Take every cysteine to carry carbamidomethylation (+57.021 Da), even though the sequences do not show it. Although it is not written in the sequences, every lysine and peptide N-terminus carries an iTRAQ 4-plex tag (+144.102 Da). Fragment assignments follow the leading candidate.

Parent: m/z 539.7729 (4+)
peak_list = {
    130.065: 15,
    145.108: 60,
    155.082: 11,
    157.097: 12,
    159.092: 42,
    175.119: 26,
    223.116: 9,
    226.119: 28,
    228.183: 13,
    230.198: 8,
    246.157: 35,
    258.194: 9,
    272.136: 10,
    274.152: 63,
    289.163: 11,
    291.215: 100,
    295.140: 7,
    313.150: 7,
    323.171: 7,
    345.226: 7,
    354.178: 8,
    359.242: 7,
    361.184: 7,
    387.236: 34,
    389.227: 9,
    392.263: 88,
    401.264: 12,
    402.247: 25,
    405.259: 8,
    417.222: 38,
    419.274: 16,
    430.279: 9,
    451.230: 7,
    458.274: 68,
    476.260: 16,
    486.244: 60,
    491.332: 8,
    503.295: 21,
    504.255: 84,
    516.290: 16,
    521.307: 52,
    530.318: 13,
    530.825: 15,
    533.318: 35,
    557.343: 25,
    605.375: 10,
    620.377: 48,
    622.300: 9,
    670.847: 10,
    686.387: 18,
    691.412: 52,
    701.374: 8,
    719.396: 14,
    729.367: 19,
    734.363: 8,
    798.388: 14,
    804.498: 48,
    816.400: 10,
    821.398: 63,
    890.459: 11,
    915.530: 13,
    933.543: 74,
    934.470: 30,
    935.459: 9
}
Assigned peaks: 145.108: cleaved tag | 159.092: imm(W) | 226.119: internal-PGA | 289.163: b2 | 291.215: y1 | 295.140: internal-QSP-H2O | 313.150: internal-QSP | 323.171: internal-PPGA | 354.178: internal-PGAQ | 389.227: a3 | 401.264: y2-H2O | 402.247: y2-NH3 | 417.222: b3 | 419.274: y2 | 451.230: internal-PPGAQ | 476.260: a4 | 486.244: b4-H2O | 504.255: b4 | 516.290: y3-NH3 | 533.318: y3 | 670.847: y11^2 | 701.374: a6 | 719.396: y4 | 729.367: b6 | 798.388: b7-H2O | 816.400: b7 | 890.459: y6 | 934.470: y16^2
Sequence: GSQSPQSPPGAQGNWNQK [very strong, 99%]
Precursor mass error: -1.2 ppm | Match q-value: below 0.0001 | From protein: Sperm mitochondrial-associated cysteine-rich protein (Smcp, P15265) | Order not fixed by the main ion series: G1-S2, P5-Q6, P8-Q12, G13-N14

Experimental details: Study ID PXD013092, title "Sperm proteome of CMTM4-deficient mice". The specimen is from Mus musculus. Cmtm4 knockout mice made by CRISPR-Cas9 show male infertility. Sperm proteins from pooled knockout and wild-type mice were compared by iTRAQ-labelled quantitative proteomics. The sample: material: sperm; itraq mix: Cmtm4 knockout and wild type. Enzymatic digestion was performed using trypsin. Mass spectrometer: Q Exactive.